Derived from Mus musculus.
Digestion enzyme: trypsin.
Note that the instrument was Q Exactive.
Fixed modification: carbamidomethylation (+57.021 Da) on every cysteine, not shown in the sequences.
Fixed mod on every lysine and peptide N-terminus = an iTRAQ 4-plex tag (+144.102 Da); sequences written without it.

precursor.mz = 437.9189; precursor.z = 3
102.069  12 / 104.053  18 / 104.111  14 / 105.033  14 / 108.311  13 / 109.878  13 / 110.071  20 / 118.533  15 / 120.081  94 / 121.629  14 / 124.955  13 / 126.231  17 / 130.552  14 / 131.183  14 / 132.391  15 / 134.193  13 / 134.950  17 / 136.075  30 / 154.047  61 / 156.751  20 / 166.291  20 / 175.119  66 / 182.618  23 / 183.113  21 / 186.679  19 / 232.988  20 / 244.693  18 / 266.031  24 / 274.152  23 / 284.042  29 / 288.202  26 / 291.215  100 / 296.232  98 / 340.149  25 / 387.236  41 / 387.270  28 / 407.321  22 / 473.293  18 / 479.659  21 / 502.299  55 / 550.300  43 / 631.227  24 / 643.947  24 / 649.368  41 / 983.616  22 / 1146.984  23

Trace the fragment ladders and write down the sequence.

The neutral mass is 1310.735 Da for the 3+ precursor at m/z 437.9189.

The y ladder begins at 19.018 (water plus a proton) and is read from the C-terminus:
y1 175.119: +156.101 = R
y2 288.202: +113.083 = L/I
y3 387.270: +99.068 = V
y4 502.299: +115.029 = D
y5 649.368: +147.069 = F
Interval from the last y ion to the full peptide (MH+): 662.37 = a gap of unknown composition

b fragments, read from the N-terminus, starting with one proton (1.007):
b1 274.152: +273.145 = E with the terminal +144.10
b2 387.236: +113.084 = L/I
b3 550.300: +163.064 = Y

From b 550.300, y 649.368 and the neutral mass: 113.08 = L/I

The matched peptide is ELYLFDVLR, calculated mass 1310.736 Da. The mass differences alone cannot distinguish L from I.

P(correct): 99%
Peak annotations: 120.081 F immonium; 136.075 Y immonium; 175.119 y1; 274.152 b1; 288.202 y2; 387.236 b2; 387.270 y3; 502.299 y4; 550.300 b3; 649.368 y5